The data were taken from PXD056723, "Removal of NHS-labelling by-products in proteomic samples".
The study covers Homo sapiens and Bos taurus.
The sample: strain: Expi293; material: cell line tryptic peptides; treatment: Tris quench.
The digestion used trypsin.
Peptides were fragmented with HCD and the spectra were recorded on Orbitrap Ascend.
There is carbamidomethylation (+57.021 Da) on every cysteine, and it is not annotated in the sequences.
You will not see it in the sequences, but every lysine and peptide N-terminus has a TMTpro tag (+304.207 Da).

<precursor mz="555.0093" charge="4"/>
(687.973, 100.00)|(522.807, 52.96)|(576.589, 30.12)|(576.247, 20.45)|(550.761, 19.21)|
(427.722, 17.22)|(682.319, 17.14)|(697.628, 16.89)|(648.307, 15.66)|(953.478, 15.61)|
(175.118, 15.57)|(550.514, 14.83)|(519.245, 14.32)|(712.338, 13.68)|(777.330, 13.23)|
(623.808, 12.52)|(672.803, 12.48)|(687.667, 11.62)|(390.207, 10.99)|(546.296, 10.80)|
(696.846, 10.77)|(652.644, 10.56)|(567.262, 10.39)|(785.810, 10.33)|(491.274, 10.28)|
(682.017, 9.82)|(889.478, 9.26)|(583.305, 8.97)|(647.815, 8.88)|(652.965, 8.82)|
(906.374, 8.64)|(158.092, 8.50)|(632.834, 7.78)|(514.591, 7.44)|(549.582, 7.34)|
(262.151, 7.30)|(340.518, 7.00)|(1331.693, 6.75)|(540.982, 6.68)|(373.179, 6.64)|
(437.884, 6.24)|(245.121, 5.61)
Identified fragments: 158.092 (y1-NH3) | 175.118 (y1) | 245.121 (y2-NH3) | 262.151 (y2) | 340.518 (b6^3) | 373.179 (y3-NH3) | 390.207 (y3) | 437.884 (b8^3) | 491.274 (b2) | 519.245 (y4) | 550.514 (p-H2O^4) | 550.761 (p-NH3^4) | 576.247 (y13^3) | 583.305 (b7-NH3^2) | 647.815 (b8-NH3^2) | 648.307 (y5) | 652.644 (b13^3) | 712.338 (b9-NH3^2) | 777.330 (y6) | 906.374 (y7)
Putative peptide: ADRESRYEEEEEQSR
Certainty: almost certain, 99%
Mods: only the fixed ones
Chemical formula: C83[13C]7H142N26[15N]2O37
Calculated monoisotopic mass: 2216.0266 Da
Precursor error: -8.3 ppm
Backbone bonds with an ion: 9 of 14